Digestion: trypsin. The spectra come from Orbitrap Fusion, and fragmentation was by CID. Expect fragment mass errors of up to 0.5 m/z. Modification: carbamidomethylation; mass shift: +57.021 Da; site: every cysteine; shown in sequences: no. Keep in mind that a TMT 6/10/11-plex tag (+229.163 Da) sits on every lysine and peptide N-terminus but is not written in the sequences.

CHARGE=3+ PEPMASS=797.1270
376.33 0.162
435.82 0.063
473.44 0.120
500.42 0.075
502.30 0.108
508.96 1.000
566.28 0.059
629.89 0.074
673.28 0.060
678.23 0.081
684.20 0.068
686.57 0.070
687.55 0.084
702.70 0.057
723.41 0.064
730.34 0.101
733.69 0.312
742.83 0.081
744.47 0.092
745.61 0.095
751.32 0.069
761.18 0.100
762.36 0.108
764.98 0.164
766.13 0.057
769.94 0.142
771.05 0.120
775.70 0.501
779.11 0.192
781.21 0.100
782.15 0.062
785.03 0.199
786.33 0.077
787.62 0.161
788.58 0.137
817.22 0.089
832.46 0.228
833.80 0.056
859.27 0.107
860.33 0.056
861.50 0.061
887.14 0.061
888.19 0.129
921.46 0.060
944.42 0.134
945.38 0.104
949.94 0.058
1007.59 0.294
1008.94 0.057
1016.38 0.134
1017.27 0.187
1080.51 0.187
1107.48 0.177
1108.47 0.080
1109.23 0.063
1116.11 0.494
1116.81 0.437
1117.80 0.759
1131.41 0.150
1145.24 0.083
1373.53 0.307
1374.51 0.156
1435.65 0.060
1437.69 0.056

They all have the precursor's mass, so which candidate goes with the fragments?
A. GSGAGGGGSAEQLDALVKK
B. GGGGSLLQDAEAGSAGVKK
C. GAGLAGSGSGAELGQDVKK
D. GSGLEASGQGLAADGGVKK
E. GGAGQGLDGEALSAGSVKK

A, sequence GSGAGGGGSAEQLDALVKK. Matching b and y ions: 24 for A, 6 for B, 10 for C, 14 for D and 4 for E.

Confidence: almost certain, 99%
What each peak is: 508.96 = b11(2+) or y5(2+), 733.69 = y2, 1373.53 = b14, 1007.59 = b18(2+), 832.46 = y3, 779.11 = b16(2+), 1017.27 = b11, 376.33 = y1, 1374.51 = b14 M+1, 1131.41 = y6, 1016.38 = y5, 944.42 = y15(2+), 888.19 = b10, 473.44 = y4(2+), 502.30 = b4, 859.27 = y12(2+), 730.34 = b8, 817.22 = b9, 687.55 = b14(2+), 1145.24 = b12, 678.23 = b14-H2O(2+), 751.32 = y9(2+), 673.28 = b7, 566.28 = y6(2+), 1008.94 = y17(2+)